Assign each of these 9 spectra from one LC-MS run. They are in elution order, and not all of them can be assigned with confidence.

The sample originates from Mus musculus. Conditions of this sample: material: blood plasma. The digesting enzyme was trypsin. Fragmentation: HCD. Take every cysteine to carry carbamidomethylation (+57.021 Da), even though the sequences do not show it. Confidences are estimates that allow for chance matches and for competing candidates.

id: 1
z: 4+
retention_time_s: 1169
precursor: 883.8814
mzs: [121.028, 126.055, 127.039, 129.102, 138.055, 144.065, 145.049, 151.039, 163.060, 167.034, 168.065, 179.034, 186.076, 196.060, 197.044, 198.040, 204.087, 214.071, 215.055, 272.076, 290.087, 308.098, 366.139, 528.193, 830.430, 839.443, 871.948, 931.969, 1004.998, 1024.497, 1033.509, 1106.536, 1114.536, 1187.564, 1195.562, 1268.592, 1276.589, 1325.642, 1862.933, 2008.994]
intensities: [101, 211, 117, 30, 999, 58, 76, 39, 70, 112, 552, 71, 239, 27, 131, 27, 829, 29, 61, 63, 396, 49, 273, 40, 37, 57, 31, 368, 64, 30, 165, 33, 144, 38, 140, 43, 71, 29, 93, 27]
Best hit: no confident match

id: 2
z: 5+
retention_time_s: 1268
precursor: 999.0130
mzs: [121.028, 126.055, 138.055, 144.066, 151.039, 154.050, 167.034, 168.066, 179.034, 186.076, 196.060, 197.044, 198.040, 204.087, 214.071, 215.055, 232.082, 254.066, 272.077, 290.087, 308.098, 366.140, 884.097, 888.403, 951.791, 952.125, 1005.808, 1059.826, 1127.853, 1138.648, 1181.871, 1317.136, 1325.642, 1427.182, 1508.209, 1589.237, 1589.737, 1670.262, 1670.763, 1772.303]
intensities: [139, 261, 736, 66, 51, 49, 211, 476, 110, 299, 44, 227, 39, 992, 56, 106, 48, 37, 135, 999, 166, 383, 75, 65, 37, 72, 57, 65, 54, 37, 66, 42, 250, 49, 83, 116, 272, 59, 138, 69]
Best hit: no confident match

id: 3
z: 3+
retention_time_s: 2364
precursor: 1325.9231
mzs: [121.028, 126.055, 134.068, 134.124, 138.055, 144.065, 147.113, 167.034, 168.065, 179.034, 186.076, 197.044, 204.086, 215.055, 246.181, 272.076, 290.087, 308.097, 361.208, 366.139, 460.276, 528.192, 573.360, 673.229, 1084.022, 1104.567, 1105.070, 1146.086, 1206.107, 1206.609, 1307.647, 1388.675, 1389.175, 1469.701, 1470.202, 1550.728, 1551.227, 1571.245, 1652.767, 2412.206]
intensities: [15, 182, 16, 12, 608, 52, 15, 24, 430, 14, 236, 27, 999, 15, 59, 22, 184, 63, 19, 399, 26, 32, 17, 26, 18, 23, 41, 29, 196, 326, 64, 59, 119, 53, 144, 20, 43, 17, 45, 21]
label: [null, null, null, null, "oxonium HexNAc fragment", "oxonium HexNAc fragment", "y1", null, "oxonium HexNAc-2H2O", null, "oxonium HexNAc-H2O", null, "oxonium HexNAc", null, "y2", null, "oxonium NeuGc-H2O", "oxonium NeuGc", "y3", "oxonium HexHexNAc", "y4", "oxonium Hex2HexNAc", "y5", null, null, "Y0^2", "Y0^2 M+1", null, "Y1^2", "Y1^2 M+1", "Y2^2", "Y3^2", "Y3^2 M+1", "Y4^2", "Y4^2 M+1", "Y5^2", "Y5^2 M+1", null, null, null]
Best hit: IN[Glycan:HexNAc4Hex4NeuGc1]VSYTGERPSSNMVIVDVK (prob. 90%)
Formula: C162H267N31O81S; Calculated mass: 3974.7447 Da; Matched intensity: 90%; Protein's organism: Mus musculus; Stretches of unproven order: I1-V15

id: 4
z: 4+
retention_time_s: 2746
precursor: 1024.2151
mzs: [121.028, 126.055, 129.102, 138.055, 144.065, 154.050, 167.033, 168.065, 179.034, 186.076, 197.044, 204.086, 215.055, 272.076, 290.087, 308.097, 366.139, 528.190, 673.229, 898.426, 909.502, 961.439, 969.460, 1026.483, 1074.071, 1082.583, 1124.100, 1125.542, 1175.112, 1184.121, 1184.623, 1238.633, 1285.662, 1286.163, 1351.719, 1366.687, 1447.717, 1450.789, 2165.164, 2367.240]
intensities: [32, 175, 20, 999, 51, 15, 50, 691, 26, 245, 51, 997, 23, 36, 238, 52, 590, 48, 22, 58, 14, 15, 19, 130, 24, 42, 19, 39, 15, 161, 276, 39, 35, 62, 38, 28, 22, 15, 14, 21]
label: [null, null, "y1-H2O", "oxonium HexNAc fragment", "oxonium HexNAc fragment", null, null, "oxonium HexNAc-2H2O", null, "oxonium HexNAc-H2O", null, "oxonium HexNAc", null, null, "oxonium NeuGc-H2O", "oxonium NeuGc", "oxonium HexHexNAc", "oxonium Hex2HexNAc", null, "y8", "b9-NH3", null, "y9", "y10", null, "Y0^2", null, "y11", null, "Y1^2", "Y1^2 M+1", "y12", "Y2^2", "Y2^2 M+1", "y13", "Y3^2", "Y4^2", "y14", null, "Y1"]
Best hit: VN[Glycan:HexNAc4Hex5NeuGc1]GTLTQVLLVGAPTHDDVSK (prob. 90%)
Formula: C167H277N31O86; Calculated mass: 4092.8255 Da; Matched intensity: 91%; Protein's organism: Mus musculus; Stretches of unproven order: V1-Q7, P14-K21

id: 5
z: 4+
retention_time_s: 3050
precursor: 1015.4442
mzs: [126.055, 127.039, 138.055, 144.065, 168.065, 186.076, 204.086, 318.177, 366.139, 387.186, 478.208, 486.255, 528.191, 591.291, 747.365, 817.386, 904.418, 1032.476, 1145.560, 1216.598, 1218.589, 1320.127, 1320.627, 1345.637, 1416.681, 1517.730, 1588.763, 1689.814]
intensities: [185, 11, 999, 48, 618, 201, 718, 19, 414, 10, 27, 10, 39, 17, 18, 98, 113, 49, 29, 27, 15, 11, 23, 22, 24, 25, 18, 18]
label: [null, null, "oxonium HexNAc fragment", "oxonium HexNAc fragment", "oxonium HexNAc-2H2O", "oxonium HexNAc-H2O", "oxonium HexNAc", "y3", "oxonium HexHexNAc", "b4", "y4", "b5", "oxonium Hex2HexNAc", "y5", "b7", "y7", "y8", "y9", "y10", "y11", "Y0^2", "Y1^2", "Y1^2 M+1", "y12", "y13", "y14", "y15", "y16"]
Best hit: SLGEVN[Glycan:HexNAc4Hex5]FTATAEALQSPELCGNK (prob. 90%)
Formula: C165H268N32O83S; Calculated mass: 4057.7455 Da; Matched intensity: 95%; Protein's organism: Mus musculus; Stretches of unproven order: S1-E4, N6-F7, P17-E18, G21-K23

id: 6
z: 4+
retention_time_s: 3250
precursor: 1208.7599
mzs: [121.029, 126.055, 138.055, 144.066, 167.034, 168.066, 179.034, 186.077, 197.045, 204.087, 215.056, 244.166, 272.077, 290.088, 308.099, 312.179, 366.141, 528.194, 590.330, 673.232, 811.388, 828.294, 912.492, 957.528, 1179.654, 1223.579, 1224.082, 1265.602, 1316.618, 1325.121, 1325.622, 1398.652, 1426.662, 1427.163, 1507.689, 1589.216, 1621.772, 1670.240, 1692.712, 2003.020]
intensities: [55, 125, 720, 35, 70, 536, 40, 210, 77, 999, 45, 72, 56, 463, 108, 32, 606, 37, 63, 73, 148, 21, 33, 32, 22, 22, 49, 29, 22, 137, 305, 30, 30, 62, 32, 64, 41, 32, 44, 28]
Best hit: unassigned

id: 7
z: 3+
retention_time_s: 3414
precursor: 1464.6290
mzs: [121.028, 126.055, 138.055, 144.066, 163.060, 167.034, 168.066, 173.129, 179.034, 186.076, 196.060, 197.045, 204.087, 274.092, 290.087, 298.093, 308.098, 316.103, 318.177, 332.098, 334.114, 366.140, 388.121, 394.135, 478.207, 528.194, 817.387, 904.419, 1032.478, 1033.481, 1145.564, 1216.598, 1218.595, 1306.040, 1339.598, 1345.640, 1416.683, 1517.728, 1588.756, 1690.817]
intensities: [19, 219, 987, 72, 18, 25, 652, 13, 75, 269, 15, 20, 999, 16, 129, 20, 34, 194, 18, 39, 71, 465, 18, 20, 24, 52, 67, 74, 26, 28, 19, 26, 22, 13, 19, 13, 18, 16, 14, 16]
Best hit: no confident match

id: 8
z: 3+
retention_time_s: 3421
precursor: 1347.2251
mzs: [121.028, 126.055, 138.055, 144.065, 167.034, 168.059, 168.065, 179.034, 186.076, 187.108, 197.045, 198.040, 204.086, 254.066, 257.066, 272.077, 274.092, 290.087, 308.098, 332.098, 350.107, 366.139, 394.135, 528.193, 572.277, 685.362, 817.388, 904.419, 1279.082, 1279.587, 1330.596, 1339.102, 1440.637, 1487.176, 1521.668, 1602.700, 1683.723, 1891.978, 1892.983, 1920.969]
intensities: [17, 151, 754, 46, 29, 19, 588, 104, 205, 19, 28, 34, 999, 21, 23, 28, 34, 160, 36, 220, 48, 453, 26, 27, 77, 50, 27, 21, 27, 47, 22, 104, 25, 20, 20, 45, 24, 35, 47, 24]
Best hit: no peptide assigned

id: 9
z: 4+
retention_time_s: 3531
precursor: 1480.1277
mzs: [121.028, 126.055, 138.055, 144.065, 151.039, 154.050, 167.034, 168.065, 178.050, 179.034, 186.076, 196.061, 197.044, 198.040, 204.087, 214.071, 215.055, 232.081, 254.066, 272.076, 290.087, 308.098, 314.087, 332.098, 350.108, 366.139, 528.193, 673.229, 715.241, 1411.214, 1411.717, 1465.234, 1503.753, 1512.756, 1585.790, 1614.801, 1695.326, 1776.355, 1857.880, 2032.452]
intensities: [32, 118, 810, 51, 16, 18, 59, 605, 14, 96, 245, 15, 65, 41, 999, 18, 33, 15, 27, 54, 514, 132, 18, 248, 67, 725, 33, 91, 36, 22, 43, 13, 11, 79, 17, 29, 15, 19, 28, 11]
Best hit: not identified